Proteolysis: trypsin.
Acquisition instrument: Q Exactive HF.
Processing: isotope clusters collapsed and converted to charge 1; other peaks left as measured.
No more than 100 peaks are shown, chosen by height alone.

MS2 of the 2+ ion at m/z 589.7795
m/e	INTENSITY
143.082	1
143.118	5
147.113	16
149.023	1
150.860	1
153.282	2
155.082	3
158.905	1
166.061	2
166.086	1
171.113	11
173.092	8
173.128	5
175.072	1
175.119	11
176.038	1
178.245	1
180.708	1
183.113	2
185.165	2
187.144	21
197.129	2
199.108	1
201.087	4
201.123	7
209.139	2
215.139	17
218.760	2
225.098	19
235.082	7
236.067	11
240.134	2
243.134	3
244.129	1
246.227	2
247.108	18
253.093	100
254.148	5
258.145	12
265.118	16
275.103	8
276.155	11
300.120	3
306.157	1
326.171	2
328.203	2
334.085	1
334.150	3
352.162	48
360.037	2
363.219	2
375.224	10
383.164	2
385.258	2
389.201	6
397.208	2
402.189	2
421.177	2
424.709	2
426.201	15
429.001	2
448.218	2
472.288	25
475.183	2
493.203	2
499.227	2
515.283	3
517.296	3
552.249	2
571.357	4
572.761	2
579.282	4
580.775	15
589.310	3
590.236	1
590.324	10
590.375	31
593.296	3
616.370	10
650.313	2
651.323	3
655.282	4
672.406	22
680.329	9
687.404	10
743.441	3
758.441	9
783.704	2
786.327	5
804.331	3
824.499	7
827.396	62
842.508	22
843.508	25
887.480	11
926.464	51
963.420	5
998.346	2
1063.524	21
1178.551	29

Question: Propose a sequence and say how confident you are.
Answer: DHVFSSMVEK - very strong

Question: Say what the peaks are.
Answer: 147.113 is y1; 175.072 is SS internal; 225.098 is a2; 235.082 is b2-H2O; 253.093 is b2; 258.145 is y2-H2O; 276.155 is y2; 334.150 is b3-H2O; 352.162 is b3; 375.224 is y3; 499.227 is b4; 580.775 is p-H2O 2+; 593.296 is y5; 655.282 is b6-H2O; 680.329 is y6; 786.327 is b7-H2O; 804.331 is b7; 827.396 is y7; 926.464 is y8; 1063.524 is y9; 1178.551 is p

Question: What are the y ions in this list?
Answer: y1, y2, y3, y5, y6, y7, y8 and y9.

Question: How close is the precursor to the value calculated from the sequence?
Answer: The calculated m/z is 589.7792, so the error is +0.6 ppm.

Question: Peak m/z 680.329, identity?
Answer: The m/z 680.329 peak is y6, meaning the last 6 residues (SSMVEK), charge 1+.